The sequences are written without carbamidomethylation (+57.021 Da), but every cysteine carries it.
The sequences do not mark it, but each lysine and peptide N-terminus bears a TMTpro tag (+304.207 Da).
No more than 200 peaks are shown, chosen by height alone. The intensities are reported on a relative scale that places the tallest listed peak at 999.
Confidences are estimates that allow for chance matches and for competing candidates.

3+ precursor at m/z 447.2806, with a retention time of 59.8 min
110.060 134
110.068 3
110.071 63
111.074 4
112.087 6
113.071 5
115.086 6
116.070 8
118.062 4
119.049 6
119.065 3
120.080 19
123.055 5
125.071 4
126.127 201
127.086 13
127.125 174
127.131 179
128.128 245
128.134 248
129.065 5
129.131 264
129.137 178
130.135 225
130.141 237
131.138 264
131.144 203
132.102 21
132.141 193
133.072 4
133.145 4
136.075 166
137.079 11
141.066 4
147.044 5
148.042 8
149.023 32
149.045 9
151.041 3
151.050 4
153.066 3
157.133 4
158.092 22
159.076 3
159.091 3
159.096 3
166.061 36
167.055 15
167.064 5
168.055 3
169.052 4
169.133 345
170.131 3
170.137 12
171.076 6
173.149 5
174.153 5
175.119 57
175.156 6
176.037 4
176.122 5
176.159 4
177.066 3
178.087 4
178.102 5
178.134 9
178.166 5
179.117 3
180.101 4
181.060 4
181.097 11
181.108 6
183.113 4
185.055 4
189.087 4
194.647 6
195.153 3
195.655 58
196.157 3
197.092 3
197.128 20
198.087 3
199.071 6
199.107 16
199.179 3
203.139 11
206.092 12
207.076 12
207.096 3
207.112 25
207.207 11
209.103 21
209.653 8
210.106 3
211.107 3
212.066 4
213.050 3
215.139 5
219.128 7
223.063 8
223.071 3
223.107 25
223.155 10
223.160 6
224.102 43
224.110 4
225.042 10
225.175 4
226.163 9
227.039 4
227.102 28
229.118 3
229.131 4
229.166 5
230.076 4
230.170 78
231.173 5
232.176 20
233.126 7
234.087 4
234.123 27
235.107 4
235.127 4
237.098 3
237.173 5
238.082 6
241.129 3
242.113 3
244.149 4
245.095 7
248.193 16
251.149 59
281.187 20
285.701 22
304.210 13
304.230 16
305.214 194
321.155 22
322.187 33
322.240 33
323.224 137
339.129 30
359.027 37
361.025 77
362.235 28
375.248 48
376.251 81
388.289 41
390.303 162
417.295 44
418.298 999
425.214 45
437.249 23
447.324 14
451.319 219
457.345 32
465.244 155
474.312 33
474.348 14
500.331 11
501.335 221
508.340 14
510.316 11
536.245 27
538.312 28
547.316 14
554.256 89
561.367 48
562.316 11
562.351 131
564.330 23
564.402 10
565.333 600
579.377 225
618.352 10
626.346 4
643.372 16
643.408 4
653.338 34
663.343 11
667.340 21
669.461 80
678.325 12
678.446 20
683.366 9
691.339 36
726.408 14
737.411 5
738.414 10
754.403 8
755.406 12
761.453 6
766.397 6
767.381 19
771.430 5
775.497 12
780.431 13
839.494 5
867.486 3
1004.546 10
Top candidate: LM[Oxidation]VPAGK
Reliability: 90%
Also possible: LM[Oxidation]PVAGK, probability 5%
Two adjacent residues could be the other way round.
PTMs: oxidation on M2
Elemental formula: C48[13C]14H108N10[15N]4O15S
Calculated mass: 1338.8190 Da
Share of listed intensity explained: 66%
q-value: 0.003
Protein: Dehydrogenase/reductase SDR family member 1 (Dhrs1, Q99L04)
Taxon: Mus musculus
Neutral mass: 1338.820 Da
Order not shown by the fragments: V3-P4
Marked peaks (top candidate): b1 418.298, b2 565.333, int VP-CO 169.133, reporter 129.131, reporter 131.138, reporter 128.134, reporter 128.128, reporter 130.141, reporter 130.135, y3 579.377, b2-CH4SO 501.335, y1 451.319, reporter 131.144, reporter 126.127, intact tag 305.214, reporter 132.141, reporter 127.131, reporter 129.137, reporter 127.125, a1 390.303, y3-NH3 562.351, y3-H2O 561.367, int VP 197.128, y2 508.340, int VP-CO isotope 170.137, y5 775.497, y1²⁺ 226.163, b4 761.453, int AG 129.065, reporter 133.145

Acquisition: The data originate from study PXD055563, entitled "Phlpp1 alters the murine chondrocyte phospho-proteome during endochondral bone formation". Organism(s): Mus musculus. Peptides were produced with trypsin as the protease. The spectra were recorded on Orbitrap Fusion Lumos.